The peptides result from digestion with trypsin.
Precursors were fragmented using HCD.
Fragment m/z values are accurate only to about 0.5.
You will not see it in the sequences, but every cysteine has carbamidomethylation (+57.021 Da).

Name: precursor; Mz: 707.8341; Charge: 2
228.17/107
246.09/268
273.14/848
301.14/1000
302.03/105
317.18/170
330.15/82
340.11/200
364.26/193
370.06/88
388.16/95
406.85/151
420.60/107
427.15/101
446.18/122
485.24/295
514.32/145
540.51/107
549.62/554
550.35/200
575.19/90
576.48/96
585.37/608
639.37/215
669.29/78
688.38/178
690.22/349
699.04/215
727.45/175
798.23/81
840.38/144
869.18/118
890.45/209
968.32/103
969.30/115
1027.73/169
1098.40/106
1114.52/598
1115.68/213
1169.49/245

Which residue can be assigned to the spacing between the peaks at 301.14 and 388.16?
The gap equals 87.02 and corresponds to serine (S), which has a residue mass of 87.03.

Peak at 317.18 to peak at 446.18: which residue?
A residue mass of 129.04, that of glutamate (E), matches the observed gap of 129.00.

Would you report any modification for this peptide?
The answer is no.

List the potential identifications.
HYSHSDIEEAVK (confidence 0.99)

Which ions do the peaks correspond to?
y2-H2O 228.17, y2 246.09, a2 273.14, b2 301.14, y3 317.18, b6^2 364.26, b3-H2O 370.06, b3 388.16, y4 446.18, b8^2 485.24, y9^2 514.32, b9^2 549.62, y5 575.19, b10^2 585.37, y11^2 639.37, y6 688.38, precursor-H2O^2 699.04, b7 840.38, y8 890.45, b8 969.30, b9 1098.40, y10 1114.52, y10 isotope 1115.68, b10 1169.49

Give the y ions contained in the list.
y2, y3, y4, y5, y6, y8, y9, y10 and y11.

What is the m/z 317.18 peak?
It is y3 at m/z 317.18: the last 3 residues (AVK), charge 1+.